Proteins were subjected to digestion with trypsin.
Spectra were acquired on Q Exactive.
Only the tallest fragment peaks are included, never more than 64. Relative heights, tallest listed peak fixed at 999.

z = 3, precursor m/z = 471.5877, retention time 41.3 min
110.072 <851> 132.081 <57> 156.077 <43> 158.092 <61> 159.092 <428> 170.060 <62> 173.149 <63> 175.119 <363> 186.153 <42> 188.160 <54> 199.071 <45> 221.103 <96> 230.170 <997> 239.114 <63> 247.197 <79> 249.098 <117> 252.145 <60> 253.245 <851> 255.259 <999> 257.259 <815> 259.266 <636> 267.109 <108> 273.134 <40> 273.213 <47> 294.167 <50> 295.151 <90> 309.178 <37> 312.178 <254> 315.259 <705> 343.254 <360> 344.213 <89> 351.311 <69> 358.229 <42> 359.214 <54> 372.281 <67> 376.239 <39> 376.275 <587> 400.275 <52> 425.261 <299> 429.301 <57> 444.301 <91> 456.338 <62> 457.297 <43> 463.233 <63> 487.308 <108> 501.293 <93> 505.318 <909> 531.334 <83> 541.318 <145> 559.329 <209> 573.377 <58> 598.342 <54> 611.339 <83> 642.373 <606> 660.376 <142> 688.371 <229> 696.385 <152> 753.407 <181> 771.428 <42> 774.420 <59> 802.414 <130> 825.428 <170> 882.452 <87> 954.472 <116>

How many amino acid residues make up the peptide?
It has 9 residues.

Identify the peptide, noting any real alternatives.
(tmt)-IESENWLHR
Reliability: very strong, 99%

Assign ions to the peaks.
175.12 -> y1+, 312.18 -> y2+, 425.26 -> y3+, 611.34 -> y4+, 343.25 -> b1+, 559.33 -> b3+, 688.37 -> b4+, 802.41 -> b5+, 158.09 -> y1-NH3+, 294.17 -> y2-H2O+, 295.15 -> y2-NH3+, 541.32 -> b3-H2O+, 315.26 -> a1+, 444.30 -> a2+, 531.33 -> a3+, 660.38 -> a4+, 774.42 -> a5+, 110.07 -> imm H, 159.09 -> imm W, 230.17 -> whole tag

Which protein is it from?
isopentenyl-diphosphate Delta-isomerase (KIW84_033422, A0A9D4Y0M5, Pisum sativum), residues 116 to 124.

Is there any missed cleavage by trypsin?
Zero missed sites.